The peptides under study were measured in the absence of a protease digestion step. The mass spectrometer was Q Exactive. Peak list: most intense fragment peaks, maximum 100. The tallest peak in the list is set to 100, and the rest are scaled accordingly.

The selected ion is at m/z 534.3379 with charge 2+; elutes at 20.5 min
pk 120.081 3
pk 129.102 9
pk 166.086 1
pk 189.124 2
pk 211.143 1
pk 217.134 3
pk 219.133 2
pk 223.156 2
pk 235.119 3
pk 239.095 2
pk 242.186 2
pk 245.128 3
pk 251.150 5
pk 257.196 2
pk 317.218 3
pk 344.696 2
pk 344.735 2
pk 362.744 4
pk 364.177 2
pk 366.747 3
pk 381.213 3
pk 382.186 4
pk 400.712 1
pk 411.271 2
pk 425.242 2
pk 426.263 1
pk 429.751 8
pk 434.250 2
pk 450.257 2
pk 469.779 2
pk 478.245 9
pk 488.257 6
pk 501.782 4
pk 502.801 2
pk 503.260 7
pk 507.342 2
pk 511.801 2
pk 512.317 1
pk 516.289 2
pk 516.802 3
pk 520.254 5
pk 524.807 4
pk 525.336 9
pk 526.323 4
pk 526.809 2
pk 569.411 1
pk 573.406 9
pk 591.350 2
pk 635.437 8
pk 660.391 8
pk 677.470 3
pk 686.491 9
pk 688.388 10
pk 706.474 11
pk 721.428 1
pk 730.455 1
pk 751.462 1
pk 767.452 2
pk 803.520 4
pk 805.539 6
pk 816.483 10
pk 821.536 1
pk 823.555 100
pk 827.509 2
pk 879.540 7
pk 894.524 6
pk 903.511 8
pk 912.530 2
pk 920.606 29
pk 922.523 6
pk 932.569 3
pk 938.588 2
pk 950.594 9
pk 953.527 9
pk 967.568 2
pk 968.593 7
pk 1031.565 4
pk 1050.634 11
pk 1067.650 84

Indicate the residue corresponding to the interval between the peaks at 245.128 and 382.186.
It works out to 137.058, which fits histidine (H) (residue mass 137.059).

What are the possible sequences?
1. FPHLKKKAV: 99%

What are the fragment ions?
120.081: imm(F), 189.124: y2, 217.134: a2, 245.128: b2, 317.218: y3, 364.177: b3-H2O, 382.186: b3, 507.342: internal HLKK, 525.336: prec-H2O^2, 573.406: y5, 686.491: y6, 751.462: b6, 823.555: y7, 920.606: y8, 932.569: b8-H2O, 950.594: b8

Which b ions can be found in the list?
b2, b3, b6 and b8.

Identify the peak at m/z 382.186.
m/z 382.186 is identified as b3, representing the first 3 residues (FPH), charge 1+.

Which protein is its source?
UDP-N-acetylglucosamine--peptide N-acetylglucosaminyltransferase 110 kDa subunit (OGT, O15294), residues 712 to 720.